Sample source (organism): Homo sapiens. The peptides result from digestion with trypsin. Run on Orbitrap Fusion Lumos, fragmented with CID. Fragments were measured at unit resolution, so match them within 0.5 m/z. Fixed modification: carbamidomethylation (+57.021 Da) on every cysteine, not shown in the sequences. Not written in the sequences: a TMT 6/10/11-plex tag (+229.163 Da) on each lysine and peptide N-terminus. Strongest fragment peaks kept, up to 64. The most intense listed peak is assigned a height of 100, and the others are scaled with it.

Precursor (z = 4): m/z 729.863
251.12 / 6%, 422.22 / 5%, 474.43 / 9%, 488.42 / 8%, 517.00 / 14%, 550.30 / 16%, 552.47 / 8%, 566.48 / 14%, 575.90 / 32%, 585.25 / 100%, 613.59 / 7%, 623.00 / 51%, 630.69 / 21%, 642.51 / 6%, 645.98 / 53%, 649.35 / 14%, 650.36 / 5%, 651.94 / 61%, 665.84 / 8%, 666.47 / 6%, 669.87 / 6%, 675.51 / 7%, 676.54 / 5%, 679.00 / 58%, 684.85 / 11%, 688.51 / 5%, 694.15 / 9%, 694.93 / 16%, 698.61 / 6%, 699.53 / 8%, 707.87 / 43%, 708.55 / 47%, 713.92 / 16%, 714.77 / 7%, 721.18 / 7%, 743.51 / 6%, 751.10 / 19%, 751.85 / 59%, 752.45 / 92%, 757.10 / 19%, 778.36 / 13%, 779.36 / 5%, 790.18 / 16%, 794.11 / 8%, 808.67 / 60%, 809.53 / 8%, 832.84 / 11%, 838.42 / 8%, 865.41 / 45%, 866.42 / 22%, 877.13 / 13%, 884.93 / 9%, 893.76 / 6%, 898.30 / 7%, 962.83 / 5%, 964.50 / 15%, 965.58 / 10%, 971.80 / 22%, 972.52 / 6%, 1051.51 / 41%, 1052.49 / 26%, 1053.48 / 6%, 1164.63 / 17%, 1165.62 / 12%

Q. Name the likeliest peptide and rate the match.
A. FTLCSHGVQAGDLHLSVSEVQSCR
Assignment confidence: very strong, 99%

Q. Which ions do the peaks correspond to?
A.
422.22: y3
488.42: b6²⁺
517.00: b7²⁺
550.30: y4
566.48: b8²⁺
585.25: b14³⁺
623.00: b15³⁺
630.69: b9²⁺
649.35: y5
650.36: y5 iso1
665.84: b10²⁺
684.85: b17³⁺
707.87: y12²⁺
713.92: b18³⁺
751.85: b12²⁺
757.10: b19³⁺ or y13-NH3²⁺
778.36: y6
779.36: y6 iso1
794.11: y14²⁺
808.67: b13²⁺
832.84: b21³⁺
838.42: b5
865.41: y7
866.42: y7 iso1
877.13: b14²⁺
893.76: y16²⁺
964.50: y8
965.58: y8 iso1
971.80: y18²⁺
1051.51: y9
1052.49: y9 iso1
1164.63: y10
1165.62: y10 iso1

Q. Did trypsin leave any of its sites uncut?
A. No, none.

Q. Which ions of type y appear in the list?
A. y3, y4, y5, y6, y7, y8, y9, y10, y12, y14, y16 and y18.

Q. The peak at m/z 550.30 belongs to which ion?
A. The peak at m/z 550.30 belongs to y4, i.e. the last 4 residues (QSCR), charge 1+.